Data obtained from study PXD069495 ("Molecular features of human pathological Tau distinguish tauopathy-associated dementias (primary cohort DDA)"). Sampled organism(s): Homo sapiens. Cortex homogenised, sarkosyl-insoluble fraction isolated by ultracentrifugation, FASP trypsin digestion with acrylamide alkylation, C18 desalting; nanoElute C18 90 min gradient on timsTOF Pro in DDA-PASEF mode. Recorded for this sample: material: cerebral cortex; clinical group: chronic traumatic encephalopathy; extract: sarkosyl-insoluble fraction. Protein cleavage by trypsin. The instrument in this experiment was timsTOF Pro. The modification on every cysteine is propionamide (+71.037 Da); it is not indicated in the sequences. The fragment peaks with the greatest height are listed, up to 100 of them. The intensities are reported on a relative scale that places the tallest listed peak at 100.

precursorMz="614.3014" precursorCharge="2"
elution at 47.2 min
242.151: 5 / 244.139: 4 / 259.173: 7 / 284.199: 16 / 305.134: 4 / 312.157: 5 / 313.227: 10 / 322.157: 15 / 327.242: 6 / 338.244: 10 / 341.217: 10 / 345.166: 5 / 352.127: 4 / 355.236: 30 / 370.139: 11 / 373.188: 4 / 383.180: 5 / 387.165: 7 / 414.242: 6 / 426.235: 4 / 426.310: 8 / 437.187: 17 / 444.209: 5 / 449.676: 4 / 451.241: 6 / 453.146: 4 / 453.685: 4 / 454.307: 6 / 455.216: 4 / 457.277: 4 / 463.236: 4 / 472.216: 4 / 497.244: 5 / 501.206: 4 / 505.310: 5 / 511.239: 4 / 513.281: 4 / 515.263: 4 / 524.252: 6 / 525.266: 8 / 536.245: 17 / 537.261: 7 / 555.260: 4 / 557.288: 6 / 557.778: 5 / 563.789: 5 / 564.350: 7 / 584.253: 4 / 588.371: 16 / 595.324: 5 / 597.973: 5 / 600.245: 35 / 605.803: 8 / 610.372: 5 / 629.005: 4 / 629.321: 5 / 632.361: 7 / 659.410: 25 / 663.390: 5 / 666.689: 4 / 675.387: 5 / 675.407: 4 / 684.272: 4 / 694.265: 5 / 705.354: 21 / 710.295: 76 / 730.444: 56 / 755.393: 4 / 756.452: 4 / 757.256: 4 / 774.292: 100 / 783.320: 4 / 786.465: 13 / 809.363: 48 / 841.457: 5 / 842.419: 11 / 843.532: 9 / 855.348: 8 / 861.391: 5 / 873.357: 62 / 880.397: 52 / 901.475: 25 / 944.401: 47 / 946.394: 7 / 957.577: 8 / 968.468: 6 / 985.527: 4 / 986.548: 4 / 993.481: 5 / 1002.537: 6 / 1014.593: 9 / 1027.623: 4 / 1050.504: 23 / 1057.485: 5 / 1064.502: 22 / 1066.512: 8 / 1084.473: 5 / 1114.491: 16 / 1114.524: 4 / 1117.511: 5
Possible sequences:
1. IGLAVCYDM(ox)R - very high
Modifications: oxidation on M9
Formula: C52H86N14O16S2
Species: Homo sapiens
Observed mass: 1226.588 Da
Fragment annotation:
- 242.15: internal-GLA
- 284.20: b3
- 305.13: y2-NH3
- 322.16: y2
- 327.24: a4
- 355.24: b4
- 426.31: a5
- 437.19: y3
- 453.15: internal-CYD
- 454.31: b5
- 536.25: y4-CH4SO
- 600.25: y4
- 710.30: y5-CH4SO
- 757.26: y5-NH3
- 774.29: y5
- 809.36: y6-CH4SO
- 855.35: y6-H2O
- 873.36: y6
- 880.40: y7-CH4SO
- 944.40: y7
- 993.48: y8-CH4SO
- 1050.50: y9-CH4SO
- 1057.49: y8
- 1114.49: y9